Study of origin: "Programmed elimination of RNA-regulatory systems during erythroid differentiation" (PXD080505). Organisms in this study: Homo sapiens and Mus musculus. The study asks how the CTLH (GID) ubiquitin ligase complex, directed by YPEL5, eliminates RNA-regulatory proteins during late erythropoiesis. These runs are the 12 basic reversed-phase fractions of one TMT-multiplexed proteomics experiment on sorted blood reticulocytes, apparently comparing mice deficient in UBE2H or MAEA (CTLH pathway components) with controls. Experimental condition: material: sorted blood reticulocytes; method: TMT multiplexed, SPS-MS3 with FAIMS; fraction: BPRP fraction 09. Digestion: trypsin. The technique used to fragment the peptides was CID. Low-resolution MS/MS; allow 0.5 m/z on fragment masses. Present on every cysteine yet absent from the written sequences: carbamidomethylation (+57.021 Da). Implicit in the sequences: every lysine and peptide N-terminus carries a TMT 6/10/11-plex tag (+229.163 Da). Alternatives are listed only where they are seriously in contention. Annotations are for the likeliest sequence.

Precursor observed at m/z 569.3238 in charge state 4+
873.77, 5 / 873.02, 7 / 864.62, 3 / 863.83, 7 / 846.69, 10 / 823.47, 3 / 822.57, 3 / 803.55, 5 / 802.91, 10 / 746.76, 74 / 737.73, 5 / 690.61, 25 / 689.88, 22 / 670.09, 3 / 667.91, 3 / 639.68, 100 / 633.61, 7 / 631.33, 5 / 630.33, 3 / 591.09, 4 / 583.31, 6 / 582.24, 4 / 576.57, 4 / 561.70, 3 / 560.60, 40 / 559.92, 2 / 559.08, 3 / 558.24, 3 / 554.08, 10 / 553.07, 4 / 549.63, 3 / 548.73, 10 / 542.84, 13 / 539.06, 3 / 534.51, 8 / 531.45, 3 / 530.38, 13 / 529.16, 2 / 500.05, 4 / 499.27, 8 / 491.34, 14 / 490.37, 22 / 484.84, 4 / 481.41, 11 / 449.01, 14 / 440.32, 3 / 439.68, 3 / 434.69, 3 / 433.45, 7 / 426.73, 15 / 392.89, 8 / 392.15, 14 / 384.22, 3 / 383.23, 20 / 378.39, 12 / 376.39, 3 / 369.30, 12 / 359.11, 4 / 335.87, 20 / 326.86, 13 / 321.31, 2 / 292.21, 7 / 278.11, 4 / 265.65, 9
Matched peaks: y3(2+) at 265.65, b4(2+) at 335.87, y1 at 376.39, b5(2+) at 392.15, y2 at 433.45, b6(2+) at 449.01, y3 at 530.38, y3+i at 531.45, b3 at 583.31, y4 at 631.33, y10(2+) or y16(3+) at 639.68, y11(2+) at 689.88, y12(2+) at 746.76, y13(2+) at 802.91, b13(2+) at 822.57, y14(2+) at 846.69, b14(2+) at 873.02
ID: ESHSILTPLVSLDTPGK with a sodium ion in place of a proton (+21.982 Da); the site is not settled
Estimated confidence: 0.90
Protein: Glyoxalase domain-containing protein 4 (Glod4, Q9CPV4)
Protein positions: 221-237
Measured neutral mass: 2273.266 Da